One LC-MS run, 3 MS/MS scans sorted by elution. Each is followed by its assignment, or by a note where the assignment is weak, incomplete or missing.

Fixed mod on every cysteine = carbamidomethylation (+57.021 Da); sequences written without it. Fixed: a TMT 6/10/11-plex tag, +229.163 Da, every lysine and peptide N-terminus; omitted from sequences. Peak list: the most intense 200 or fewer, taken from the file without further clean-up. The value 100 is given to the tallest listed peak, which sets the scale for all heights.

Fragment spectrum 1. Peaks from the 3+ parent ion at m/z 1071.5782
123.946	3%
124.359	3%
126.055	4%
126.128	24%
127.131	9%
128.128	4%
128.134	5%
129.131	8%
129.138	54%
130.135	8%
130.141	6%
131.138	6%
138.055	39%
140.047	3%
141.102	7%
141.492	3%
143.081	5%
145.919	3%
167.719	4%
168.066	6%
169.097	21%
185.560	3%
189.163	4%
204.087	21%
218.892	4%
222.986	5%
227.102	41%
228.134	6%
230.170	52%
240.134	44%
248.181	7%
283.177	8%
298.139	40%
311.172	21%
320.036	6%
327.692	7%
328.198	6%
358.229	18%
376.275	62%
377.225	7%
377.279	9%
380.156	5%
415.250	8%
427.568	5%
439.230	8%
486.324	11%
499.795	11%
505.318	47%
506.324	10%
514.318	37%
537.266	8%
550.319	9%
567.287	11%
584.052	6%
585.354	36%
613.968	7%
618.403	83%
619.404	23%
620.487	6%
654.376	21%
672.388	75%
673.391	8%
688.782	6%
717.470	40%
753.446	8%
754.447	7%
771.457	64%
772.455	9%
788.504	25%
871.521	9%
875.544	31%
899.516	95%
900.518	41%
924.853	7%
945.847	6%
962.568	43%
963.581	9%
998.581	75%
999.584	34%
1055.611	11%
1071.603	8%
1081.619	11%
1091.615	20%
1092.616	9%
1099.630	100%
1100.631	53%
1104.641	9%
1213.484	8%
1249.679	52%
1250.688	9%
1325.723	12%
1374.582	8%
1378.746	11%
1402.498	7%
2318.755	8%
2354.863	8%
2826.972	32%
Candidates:
1. QGVASVQVTPEAPAAAQQGTESSAVLEK selected as M+1 (prob. 98%)
Formula: C132[13C]8H233N35[15N]2O48; Order not fixed by the main ion series: P10-E11, A12-Q18, G19-T20
Fragment ions: 126.128 [reporter ion] | 127.131 [reporter ion] | 128.128 [reporter ion] | 128.134 [reporter ion] | 129.131 [reporter ion] | 129.138 [reporter ion] | 130.135 [reporter ion] | 130.141 [reporter ion] | 131.138 [reporter ion] | 141.102 [int. AP-CO] | 143.081 [int. AA] | 169.097 [int. AP] | 227.102 [int. PE] | 228.134 [int. VQ] | 230.170 [tag ion] | 240.134 [int. APA] | 298.139 [int. PEA] | 311.172 [int. APAA] | 358.229 [b1] | 376.275 [y1] | 377.279 [y1 M+1] | 415.250 [b2] | 439.230 [int. PAAAQ] | 486.324 [a3] | 505.318 [y2] | 506.324 [y2 M+1] | 514.318 [b3] | 537.266 [int. PEAPAA] | 567.287 [int. PAAAQQ] | 585.354 [b4] | 618.403 [y3] | 619.404 [y3 M+1] | 654.376 [b5-H2O] | 672.388 [b5] | 673.391 [b5 M+1] | 717.470 [y4] | 753.446 [b6-H2O] | 754.447 [b6-H2O M+1] | 771.457 [b6] | 772.455 [b6 M+1] | 788.504 [y5] | 871.521 [a7] | 875.544 [y6] | 899.516 [b7] | 900.518 [b7 M+1] | 962.568 [y7] | 998.581 [b8] | 999.584 [b8 M+1] | 1081.619 [b9-H2O] | 1091.615 [y8] | 1092.616 [y8 M+1] | 1099.630 [b9] | 1100.631 [b9 M+1] | 1249.679 [y10] | 1250.688 [y10 M+1] | 1325.723 [b11] | 1378.746 [b12-H2O]

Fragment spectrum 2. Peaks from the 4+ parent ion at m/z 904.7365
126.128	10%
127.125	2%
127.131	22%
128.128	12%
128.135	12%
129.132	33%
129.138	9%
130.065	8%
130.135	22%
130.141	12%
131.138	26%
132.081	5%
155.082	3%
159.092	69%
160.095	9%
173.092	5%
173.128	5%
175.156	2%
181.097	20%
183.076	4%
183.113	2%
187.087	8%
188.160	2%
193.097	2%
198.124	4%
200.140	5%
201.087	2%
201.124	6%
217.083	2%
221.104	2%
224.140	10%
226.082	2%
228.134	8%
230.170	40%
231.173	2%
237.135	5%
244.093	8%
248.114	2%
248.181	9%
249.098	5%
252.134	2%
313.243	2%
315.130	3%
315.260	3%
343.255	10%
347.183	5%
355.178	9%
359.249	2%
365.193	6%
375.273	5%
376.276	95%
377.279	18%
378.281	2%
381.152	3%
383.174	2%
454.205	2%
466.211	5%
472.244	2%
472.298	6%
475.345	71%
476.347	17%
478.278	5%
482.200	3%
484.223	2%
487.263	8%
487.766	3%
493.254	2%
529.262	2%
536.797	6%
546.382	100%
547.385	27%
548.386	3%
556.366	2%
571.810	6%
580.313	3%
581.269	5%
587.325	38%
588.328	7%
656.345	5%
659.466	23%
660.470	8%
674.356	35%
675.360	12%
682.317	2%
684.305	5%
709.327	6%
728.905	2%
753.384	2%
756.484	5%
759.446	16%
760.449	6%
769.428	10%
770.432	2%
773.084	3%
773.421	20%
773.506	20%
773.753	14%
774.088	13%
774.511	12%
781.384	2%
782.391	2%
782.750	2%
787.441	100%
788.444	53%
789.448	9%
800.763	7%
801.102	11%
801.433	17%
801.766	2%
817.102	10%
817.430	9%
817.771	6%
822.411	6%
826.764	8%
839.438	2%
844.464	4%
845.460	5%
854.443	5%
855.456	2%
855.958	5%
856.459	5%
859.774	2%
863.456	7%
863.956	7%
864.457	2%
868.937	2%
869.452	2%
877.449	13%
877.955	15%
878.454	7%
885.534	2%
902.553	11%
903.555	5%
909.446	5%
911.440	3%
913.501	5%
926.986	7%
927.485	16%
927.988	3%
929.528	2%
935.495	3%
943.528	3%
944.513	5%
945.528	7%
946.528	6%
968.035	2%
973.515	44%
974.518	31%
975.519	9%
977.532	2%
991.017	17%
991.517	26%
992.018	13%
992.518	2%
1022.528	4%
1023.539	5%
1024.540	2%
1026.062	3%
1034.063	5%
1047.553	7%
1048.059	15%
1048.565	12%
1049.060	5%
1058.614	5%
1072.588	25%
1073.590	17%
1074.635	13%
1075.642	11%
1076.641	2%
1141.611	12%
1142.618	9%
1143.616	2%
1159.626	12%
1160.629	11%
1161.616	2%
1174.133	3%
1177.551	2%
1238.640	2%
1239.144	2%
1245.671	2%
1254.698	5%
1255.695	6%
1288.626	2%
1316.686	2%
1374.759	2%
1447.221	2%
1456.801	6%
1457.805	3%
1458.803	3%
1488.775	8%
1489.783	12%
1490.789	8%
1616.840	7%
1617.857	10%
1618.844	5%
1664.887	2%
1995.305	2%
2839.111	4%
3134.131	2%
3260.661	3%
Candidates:
1. LEDSLWVSLTDQHVQLPMAM[+15.9949]TAENLAVK selected as M+2 (prob. 55%)
2. LEDSLWVSLTDQHVQLPM[+15.9949]AMTAENLAVK selected as M+2 (prob. 40%)
Too few site-determining ions to place the modification firmly.
Fragment ions, assuming the first: 126.128 [reporter ion] | 127.125 [reporter ion] | 127.131 [reporter ion] | 128.128 [reporter ion] | 128.135 [reporter ion] | 129.132 [reporter ion] | 129.138 [reporter ion] | 130.135 [reporter ion] | 130.141 [reporter ion] | 131.138 [reporter ion] | 155.082 [int. TA-H2O] | 159.092 [imm. W] | 160.095 [imm. W M+1] | 173.092 [int. TA] | 173.128 [int. SL-CO] | 183.076 [int. AE-H2O] | 183.113 [int. SL-H2O] | 200.140 [int. VQ-CO] | 201.087 [int. AE] | 201.124 [int. SL] | 217.083 [int. TD] | 228.134 [int. VQ] | 230.170 [tag ion] | 231.173 [tag ion M+1] | 237.135 [int. HV] | 244.093 [int. DQ] | 315.130 [int. AEN] | 315.260 [a1] | 343.255 [b1] | 359.249 [y1-NH3] | 365.193 [int. QHV] | 376.276 [y1] | 377.279 [y1 M+1] | 378.281 [y1 M+2] | 381.152 [int. DQH] | 472.298 [b2] | 475.345 [y2] | 476.347 [y2 M+1] | 478.278 [int. HVQL] | 482.200 [int. TDQH] | 493.254 [int. QHVQ] | 546.382 [y3] | 547.385 [y3 M+1] | 548.386 [y3 M+2] | 587.325 [b3] | 588.328 [b3 M+1] | 656.345 [b4-H2O] | 659.466 [y4] | 660.470 [y4 M+1] | 674.356 [b4] | 675.360 [b4 M+1] | 756.484 [y5-NH3] | 759.446 [a5] | 760.449 [a5 M+1] | 769.428 [b5-H2O] | 770.432 [b5-H2O M+1] | 773.506 [y5] | 774.511 [y5 M+1] | 787.441 [b5] | 788.444 [b5 M+1] | 789.448 [b5 M+2] | 868.937 [b13-NH3++] | 877.449 [b13++] | 877.955 [b13++ M+1] | 878.454 [b13++ M+2] | 902.553 [y6] | 903.555 [y6 M+1] | 926.986 [b14++] | 927.485 [b14++ M+1] | 927.988 [b14++ M+2] | 945.528 [a6] | 946.528 [a6 M+1] | 973.515 [b6] | 974.518 [b6 M+1] | 975.519 [b6 M+2] | 991.017 [b15++] | 991.517 [b15++ M+1] | 992.018 [b15++ M+2] | 992.518 [b15++ M+3] | 1047.553 [b16++] | 1048.059 [b16++ M+1] | 1048.565 [b16++ M+2] | 1049.060 [b16++ M+3] | 1072.588 [b7] | 1073.590 [b7 M+1] | 1074.635 [y8] | 1075.642 [y8 M+1] | 1076.641 [y8 M+2] | 1141.611 [b8-H2O] | 1142.618 [b8-H2O M+1] | 1143.616 [b8-H2O M+2] | 1159.626 [b8] | 1160.629 [b8 M+1] | 1254.698 [b9-H2O] | 1255.695 [b9-H2O M+1] | 1456.801 [y12-CH4SO] | 1457.805 [y12-CH4SO M+1] | 1458.803 [y12-CH4SO M+2] | 1488.775 [b11] | 1489.783 [b11 M+1] | 1490.789 [b11 M+2] | 1616.840 [b12] | 1617.857 [b12 M+1]

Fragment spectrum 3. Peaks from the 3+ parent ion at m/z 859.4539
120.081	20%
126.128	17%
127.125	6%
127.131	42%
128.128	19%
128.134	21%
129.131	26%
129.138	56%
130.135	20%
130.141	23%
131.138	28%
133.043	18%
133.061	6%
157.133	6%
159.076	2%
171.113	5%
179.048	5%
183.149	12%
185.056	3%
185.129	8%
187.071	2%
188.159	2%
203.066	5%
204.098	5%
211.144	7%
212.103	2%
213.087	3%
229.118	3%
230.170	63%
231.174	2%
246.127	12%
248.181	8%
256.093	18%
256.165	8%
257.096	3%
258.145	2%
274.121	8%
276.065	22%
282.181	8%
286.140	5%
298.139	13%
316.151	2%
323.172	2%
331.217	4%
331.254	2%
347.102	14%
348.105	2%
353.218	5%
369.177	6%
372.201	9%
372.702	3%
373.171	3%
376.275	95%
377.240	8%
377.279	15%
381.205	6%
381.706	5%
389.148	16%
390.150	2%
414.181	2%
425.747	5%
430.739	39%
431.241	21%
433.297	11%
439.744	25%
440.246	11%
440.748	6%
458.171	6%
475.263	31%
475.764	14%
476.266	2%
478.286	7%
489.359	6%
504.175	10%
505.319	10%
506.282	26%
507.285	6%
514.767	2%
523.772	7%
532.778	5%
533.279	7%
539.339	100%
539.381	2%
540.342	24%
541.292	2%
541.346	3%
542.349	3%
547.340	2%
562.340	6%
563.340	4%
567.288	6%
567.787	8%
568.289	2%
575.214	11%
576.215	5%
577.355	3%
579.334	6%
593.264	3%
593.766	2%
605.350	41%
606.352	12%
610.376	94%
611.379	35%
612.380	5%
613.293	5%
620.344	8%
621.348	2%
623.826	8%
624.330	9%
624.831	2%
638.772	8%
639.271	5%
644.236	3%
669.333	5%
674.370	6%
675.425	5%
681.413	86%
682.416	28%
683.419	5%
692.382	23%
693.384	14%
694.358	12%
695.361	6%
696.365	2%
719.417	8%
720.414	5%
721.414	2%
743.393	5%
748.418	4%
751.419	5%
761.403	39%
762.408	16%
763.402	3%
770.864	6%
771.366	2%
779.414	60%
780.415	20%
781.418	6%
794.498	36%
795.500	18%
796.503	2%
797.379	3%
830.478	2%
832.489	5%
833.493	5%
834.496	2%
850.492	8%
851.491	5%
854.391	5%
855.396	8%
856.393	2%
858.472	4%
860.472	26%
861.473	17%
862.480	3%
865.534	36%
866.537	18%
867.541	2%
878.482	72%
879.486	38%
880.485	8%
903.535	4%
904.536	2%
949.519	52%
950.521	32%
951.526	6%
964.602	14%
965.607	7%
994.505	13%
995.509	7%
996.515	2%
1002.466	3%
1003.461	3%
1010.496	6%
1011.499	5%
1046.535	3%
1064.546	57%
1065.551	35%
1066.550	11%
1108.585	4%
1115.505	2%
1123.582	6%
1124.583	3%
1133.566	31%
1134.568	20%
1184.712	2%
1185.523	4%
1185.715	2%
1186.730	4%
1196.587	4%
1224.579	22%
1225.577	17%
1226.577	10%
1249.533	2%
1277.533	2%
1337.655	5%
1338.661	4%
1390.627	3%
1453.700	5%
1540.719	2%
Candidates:
1. FEVSSVADCLDSAVALAAYK selected as M+2 (prob. 99%)
Formula: C109[13C]8H186N24[15N]2O36S; Order not fixed by the main ion series: D11-A13
Fragment ions: 120.081 [imm. F] | 126.128 [reporter ion] | 127.125 [reporter ion] | 127.131 [reporter ion] | 128.128 [reporter ion] | 128.134 [reporter ion] | 129.131 [reporter ion] | 129.138 [reporter ion] | 130.135 [reporter ion] | 130.141 [reporter ion] | 131.138 [reporter ion] | 133.043 [imm. C(cam)] | 157.133 [int. AL-CO] | 159.076 [int. SA] | 171.113 [int. VA] | 185.056 [int. DS-H2O] | 185.129 [int. AL] | 187.071 [int. AD] | 203.066 [int. DS] | 229.118 [int. EV] | 230.170 [tag ion] | 231.174 [tag ion M+1] | 246.127 [int. CL-CO] | 256.165 [int. ALA] | 258.145 [int. SVA] | 274.121 [int. CL] | 276.065 [int. DC] | 286.140 [int. VAD] | 298.139 [int. EVS-H2O] | 316.151 [int. EVS] | 347.102 [int. ADC] | 348.105 [int. ADC M+1] | 373.171 [int. SVAD] | 376.275 [y1] | 377.240 [b1] | 377.279 [y1 M+1] | 389.148 [int. DCL] | 390.150 [int. DCL M+1] | 478.286 [a2] | 504.175 [int. DCLD] | 506.282 [b2] | 507.285 [b2 M+1] | 539.339 [y2] | 540.342 [y2 M+1] | 541.346 [y2 M+2] | 577.355 [a3] | 605.350 [b3] | 606.352 [b3 M+1] | 610.376 [y3] | 611.379 [y3 M+1] | 612.380 [y3 M+2] | 674.370 [b4-H2O] | 681.413 [y4] | 682.416 [y4 M+1] | 683.419 [y4 M+2] | 692.382 [b4] | 693.384 [b4 M+1] | 751.419 [a5] | 761.403 [b5-H2O] | 762.408 [b5-H2O M+1] | 779.414 [b5] | 780.415 [b5 M+1] | 781.418 [b5 M+2] | 794.498 [y5] | 795.500 [y5 M+1] | 796.503 [y5 M+2] | 850.492 [a6] | 851.491 [a6 M+1] | 865.534 [y6] | 866.537 [y6 M+1] | 867.541 [y6 M+2] | 878.482 [b6] | 879.486 [b6 M+1] | 880.485 [b6 M+2] | 949.519 [b7] | 950.521 [b7 M+1] | 951.526 [b7 M+2] | 964.602 [y7] | 965.607 [y7 M+1] | 1046.535 [b8-H2O] | 1064.546 [b8] | 1065.551 [b8 M+1] | 1066.550 [b8 M+2] | 1196.587 [a9] | 1224.579 [b9] | 1225.577 [b9 M+1] | 1226.577 [b9 M+2] | 1337.655 [b10] | 1338.661 [b10 M+1]

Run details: Sample: Homo sapiens. The proteins had been digested by trypsin. Spectra from Q Exactive, fragmentation method HCD.